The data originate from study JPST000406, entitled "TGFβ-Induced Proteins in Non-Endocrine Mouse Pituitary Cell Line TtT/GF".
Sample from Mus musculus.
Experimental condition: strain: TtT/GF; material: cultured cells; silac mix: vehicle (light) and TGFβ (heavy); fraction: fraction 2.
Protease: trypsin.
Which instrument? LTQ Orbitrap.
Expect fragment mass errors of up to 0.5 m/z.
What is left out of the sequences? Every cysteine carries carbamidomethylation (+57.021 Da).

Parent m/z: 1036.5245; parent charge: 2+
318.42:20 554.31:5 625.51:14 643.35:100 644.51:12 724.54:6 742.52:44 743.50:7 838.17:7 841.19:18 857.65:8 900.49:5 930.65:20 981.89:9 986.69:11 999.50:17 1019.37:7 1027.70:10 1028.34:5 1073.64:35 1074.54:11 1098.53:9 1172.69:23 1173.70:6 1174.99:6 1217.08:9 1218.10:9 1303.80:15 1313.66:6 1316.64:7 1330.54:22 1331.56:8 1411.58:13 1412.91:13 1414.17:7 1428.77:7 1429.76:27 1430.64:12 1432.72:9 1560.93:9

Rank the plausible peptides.
IVGELEQMVSEDVPLDHR[+6.0201]
Match probability: 99%

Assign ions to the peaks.
318.42: y2
625.51: y5-H2O
643.35: y5
644.51: y5 isotope
724.54: y6-H2O
742.52: y6
743.50: y6 isotope
857.65: y7
900.49: b8
930.65: y16^2
986.69: y8
999.50: b9
1027.70: parent-H2O^2
1073.64: y9
1074.54: y9 isotope
1172.69: y10
1173.70: y10 isotope
1303.80: y11
1313.66: b12-NH3
1330.54: b12
1331.56: b12 isotope
1411.58: b13-H2O
1412.91: b13-NH3
1429.76: b13
1430.64: b13 isotope
1560.93: y13

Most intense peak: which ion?
The signal at m/z 643.35 is annotated y5: the last 5 residues (PLDHR), charge 1+.

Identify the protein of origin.
Vigilin (Hdlbp, Q8VDJ3), residues 1120 to 1137.

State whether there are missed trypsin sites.
Missed sites: 0.